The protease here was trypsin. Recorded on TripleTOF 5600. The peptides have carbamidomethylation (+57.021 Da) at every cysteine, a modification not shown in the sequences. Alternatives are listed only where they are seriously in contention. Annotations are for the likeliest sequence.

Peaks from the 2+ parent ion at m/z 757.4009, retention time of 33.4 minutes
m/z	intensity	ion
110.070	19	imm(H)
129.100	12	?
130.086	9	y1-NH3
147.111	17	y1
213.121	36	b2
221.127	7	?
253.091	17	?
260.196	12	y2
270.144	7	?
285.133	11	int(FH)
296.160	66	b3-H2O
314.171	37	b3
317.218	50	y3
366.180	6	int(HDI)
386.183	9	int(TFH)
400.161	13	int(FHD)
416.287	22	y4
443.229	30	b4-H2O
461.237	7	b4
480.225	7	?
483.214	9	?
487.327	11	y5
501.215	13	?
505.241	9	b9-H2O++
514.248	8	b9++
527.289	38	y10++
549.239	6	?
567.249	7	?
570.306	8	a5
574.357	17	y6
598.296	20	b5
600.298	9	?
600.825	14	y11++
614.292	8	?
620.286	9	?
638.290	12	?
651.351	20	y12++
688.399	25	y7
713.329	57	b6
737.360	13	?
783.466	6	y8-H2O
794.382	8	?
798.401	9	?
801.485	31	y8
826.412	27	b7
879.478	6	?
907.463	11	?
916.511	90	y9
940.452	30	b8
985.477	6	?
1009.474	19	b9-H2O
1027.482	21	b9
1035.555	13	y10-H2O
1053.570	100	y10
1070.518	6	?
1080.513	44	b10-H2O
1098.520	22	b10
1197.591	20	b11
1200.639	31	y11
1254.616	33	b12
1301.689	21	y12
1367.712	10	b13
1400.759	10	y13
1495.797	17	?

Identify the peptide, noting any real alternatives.
(+42.01)-AVTFHDINSAVGLK
P(correct): 99%

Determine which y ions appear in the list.
y1, y2, y3, y4, y5, y6, y7, y8, y9, y10, y11, y12 and y13.

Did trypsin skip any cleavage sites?
None present.

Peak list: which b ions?
b2, b3, b4, b5, b6, b7, b8, b9, b10, b11, b12 and b13.